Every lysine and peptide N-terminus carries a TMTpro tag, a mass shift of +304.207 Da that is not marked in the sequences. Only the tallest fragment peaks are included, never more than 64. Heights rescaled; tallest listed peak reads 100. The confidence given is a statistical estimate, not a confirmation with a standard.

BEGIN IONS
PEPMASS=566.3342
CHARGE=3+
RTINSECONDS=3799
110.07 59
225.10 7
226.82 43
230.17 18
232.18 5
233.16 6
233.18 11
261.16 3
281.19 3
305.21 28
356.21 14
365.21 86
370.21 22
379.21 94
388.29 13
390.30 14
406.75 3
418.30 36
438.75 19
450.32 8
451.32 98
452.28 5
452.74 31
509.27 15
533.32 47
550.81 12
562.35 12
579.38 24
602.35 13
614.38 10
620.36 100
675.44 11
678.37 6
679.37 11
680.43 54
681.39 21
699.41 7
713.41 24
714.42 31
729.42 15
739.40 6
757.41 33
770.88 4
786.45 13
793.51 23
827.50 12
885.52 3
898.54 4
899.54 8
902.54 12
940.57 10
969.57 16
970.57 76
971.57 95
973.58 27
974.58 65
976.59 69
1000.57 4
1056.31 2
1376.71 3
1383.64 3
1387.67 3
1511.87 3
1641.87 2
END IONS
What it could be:
#1 LDSHFLTQK [almost certain, 99%]
Modified residues: only the fixed ones
Molecular formula: C65[13C]14H127N15[15N]4O21
Taxon: Bdellovibrio bacteriovorus
Observed mass: 1695.981 Da
Ions assigned: imm(H) 110.07 | internal SH 225.10 | internal FL-CO 233.16 | internal FL 261.16 | intact tag 305.21 | b4-H2O++ 370.21 | b4++ 379.21 | a1 390.30 | b1 418.30 | y1 451.32 | b5++ 452.74 | b2 533.32 | b7-H2O++ 550.81 | y2-NH3 562.35 | y2 579.38 | b3-H2O 602.35 | b3 620.36 | y3 680.43 | a4 729.42 | b4-H2O 739.40 | b4 757.41 | y4 793.51 | y5 940.57

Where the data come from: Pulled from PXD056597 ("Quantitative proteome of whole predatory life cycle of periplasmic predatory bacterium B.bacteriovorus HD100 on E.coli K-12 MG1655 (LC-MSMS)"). Organism of origin: Bdellovibrio bacteriovorus HD100. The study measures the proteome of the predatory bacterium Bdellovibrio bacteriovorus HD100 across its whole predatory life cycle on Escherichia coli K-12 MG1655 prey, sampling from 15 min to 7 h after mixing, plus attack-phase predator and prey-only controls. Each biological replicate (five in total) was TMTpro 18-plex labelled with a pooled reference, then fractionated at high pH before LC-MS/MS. Sample conditions: strain: HD100 and K-12 MG1655; material: cell pellet; genotype: wild type; medium: Ca/HEPES buffer. The protease here was trypsin. Recorded on Orbitrap Fusion Lumos.